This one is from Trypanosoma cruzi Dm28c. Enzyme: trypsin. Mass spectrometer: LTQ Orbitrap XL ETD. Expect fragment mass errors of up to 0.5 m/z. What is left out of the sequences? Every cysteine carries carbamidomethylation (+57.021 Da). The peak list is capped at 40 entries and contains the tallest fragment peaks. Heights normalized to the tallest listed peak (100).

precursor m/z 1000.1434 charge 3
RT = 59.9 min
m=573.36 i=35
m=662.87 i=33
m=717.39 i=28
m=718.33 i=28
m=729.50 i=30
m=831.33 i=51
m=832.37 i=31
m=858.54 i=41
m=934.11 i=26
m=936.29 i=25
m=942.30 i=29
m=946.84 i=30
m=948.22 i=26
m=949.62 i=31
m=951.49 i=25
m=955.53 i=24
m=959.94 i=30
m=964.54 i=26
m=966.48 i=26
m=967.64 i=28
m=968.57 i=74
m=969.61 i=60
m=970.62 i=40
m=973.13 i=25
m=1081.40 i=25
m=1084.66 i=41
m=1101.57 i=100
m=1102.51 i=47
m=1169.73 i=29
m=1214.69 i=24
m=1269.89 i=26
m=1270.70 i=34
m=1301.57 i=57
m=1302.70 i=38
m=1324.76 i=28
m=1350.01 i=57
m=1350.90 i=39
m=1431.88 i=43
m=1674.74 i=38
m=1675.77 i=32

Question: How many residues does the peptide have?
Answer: 26 residues long.

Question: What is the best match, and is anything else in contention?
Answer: HYCSLGIYSKDPFESIDQEGVGELVR
Assignment confidence: 0.99

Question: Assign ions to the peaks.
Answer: y5 573.36, y7 +GV 729.50, y8 +E 858.54, y10 +DQ 1101.57, y11 +I 1214.69, y12 +S 1301.57, y15 +PFE 1674.74, y17^2+ +KD 959.94, y19^2+ +YS 1084.66, y21^2+ +GI 1169.73, y23^2+ +SL 1269.89, y24^2+ +C 1350.01, b6 718.33, b7 +I 831.33, b9 +YS 1081.40, b11 +KD 1324.76, b11^2+ 662.87, b16^2+ 949.62, b25^3+ 942.30, a8 966.48, b7 M+1 832.37, y10 M+1 1102.51, y12 M+1 1302.70, y15 M+1 1675.77

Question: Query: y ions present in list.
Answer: y5, y7, y8, y10, y11, y12, y15, y17, y19, y21, y23 and y24.

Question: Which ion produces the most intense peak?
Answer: m/z: 1101.57 | Ion: y10 | Description: the last 10 residues (DQEGVGELVR), charge 1+